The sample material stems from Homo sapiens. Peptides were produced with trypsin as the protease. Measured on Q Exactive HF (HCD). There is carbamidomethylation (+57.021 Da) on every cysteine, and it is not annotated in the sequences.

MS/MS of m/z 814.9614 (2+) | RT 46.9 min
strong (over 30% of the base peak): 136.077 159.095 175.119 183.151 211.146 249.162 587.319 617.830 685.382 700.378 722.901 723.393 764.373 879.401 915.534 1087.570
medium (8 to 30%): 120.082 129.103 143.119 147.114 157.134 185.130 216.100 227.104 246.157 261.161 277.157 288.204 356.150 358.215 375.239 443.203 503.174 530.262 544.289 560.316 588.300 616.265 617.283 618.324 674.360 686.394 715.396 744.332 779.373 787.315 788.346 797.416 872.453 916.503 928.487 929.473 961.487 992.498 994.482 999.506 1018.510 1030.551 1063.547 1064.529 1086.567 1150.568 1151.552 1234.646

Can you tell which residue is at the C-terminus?
R, that is, arginine.

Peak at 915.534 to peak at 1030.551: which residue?
They sit 115.017 apart, and that matches asparagine (N) with deamidation (residue mass 115.027).

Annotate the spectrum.
120.082 = imm F, 157.134 = a2, 175.119 = y1, 185.130 = b2, 288.204 = y2, 358.215 = y3-NH3, 375.239 = y3, 530.262 = int(PLFGN[Deamidated]), 544.289 = y10^2, 587.319 = y5, 617.830 = y11^2, 674.360 = y12^2, 715.396 = y6, 722.901 = y13^2, 915.534 = y8, 1030.551 = y9, 1087.570 = y10, 1234.646 = y11

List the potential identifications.
AIPLFGN[Deamidated]SLKPDSLR
Reliability: high
Lower-ranked matches: none close

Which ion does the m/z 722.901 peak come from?
What appears at m/z 722.901 is y13^2, namely the last 13 residues (PLFGNSLKPDSLR), charge 2+.

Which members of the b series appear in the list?
b2.